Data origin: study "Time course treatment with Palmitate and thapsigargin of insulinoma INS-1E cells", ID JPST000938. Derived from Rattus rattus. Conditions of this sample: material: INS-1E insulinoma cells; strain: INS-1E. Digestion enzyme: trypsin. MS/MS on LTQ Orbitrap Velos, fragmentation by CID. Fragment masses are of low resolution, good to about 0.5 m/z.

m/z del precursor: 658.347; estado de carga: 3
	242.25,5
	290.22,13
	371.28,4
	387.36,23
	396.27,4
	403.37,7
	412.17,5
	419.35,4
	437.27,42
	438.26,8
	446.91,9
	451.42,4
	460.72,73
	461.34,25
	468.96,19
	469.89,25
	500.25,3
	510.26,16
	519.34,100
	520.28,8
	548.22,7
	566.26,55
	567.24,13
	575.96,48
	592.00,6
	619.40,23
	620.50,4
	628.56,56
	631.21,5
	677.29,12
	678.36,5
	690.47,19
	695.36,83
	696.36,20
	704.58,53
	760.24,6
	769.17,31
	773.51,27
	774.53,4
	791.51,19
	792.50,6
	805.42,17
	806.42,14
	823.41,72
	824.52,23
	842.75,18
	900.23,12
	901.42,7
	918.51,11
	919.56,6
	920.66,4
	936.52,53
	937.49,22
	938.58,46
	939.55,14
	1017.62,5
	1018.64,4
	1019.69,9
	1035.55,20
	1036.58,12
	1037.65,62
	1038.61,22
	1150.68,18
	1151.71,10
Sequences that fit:
* (itraq8)-SAGVATFVIQEEFDR 50%
* (itraq8)-SAGVATFVLQEEFDR 50%
I/L variants: identical fragment masses.
Interpreted peaks (top candidate): 519.34: b8++, 695.36: y5+, 823.41: y6+, 1037.65: b8+, 566.26: y4+, 704.58: b11++, 936.52: y7+, 575.96: b9++, 938.58: b7+, 437.27: y3+, 769.17: b12++, 773.51: b6-H2O+, 469.89: b7++, 619.40: b4+, 824.52: y6+ M+1, 1038.61: b8+ M+1, 937.49: y7+ M+1, 1035.55: y8+, 696.36: y5+ M+1, 468.96: y7++, 791.51: b6+, 690.47: b5+, 842.75: b13++, 1150.68: b9+, 805.42: y6-H2O+, 939.55: b7+ M+1, 290.22: y2+, 567.24: y4+ M+1, 1036.58: y8+ M+1, 900.23: b14++, 918.51: y7-H2O+, 1151.71: b9+ M+1, 438.26: y3+ M+1, 548.22: y4-H2O+, 592.00: y9++, 919.56: y7-H2O+ M+1, 792.50: b6+ M+1, 1017.62: y8-H2O+, 412.17: y6++, 396.27: b6++, 774.53: b6-H2O+ M+1, 620.50: b4+ M+1, 419.35: y3-H2O+, 1018.64: y8-H2O+ M+1